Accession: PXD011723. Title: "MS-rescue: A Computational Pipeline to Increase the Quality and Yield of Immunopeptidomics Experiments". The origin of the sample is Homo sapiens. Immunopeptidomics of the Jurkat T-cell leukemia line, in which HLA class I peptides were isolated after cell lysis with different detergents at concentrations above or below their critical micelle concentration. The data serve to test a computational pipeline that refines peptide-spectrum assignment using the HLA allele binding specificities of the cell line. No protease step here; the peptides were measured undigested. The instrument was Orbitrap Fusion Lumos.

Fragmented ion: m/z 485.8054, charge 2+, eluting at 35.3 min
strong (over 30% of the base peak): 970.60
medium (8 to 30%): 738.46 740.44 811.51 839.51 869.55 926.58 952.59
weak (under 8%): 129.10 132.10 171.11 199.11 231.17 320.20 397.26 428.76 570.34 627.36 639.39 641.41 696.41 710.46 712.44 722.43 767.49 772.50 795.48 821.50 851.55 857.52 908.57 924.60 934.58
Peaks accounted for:
parent: 970.60
b8: 839.51
y8: 869.55
a8: 811.51
b7: 740.44
y7: 772.50
a7: 712.44
b8-H2O: 821.50
y2: 231.17
y8-H2O: 851.55
a2: 171.11
b2: 199.11
y1: 132.10
b7-H2O: 722.43
b6: 627.36
b5: 570.34
int. PSRKGL: 639.39
Putative peptide: TPSRKGLVL (confidence 99%)
PTMs: none
Molecular formula: C43H79N13O12
Precursor error: -0.9 ppm
Bonds covered: 6 of 8
From protein: Sentrin-specific protease 3 (SENP3, Q9H4L4)
Residues the ladder does not order: S3-K5